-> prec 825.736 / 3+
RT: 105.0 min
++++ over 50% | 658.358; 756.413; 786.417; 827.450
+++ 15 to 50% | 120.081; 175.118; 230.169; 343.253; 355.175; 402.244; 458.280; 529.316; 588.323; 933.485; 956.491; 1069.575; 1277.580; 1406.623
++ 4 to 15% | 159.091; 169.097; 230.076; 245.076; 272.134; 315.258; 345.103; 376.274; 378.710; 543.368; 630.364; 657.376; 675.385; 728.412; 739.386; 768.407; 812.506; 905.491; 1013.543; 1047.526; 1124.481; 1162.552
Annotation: {"imm(F)": 120.08, "imm(W)": 159.09, "int AP": 169.10, "y1": 175.12, "int ND": 230.08, "tag ion": 230.17, "int DE": 245.08, "y2-NH3": 272.13, "a1": 315.26, "b1": 343.25, "int NDD": 345.10, "int PAW": 355.18, "y6^2+": 378.71, "y3": 402.24, "b2": 458.28, "b3": 529.32, "y4": 588.32, "a4": 630.36, "b4": 658.36, "y6-NH3": 739.39, "y6": 756.41, "b5-H2O": 768.41, "b5": 786.42, "y7": 827.45, "a6": 905.49, "b6": 933.49, "y8": 956.49, "b7": 1047.53, "y9": 1069.58, "b8": 1162.55, "b9": 1277.58, "b10": 1406.62}
Proposed peptide: [TMT6plex]-LDAEQFNDDELEAPAWLNR
ID confidence: confident, 99%
Modified residues: a TMT 6/10/11-plex tag on the N-terminus
Chemical formula: C106[13C]4H164N27[15N]O37
Explained intensity: 90%
Protein match: RE66124p (CG13657, Q8SZQ8)
Protein positions: 5-23
Species: Drosophila melanogaster
Precursor neutral mass: 2474.186 Da

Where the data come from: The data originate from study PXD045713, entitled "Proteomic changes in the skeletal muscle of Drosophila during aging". Sample from Drosophila melanogaster. Conditions of this sample: run type: fraction series; strain: w1118; material: thorax (skeletal muscle), male; mixed conditions: age 1 week and 8 weeks; fraction: 5. The sample was digested using trypsin. Setup: Orbitrap Fusion, HCD.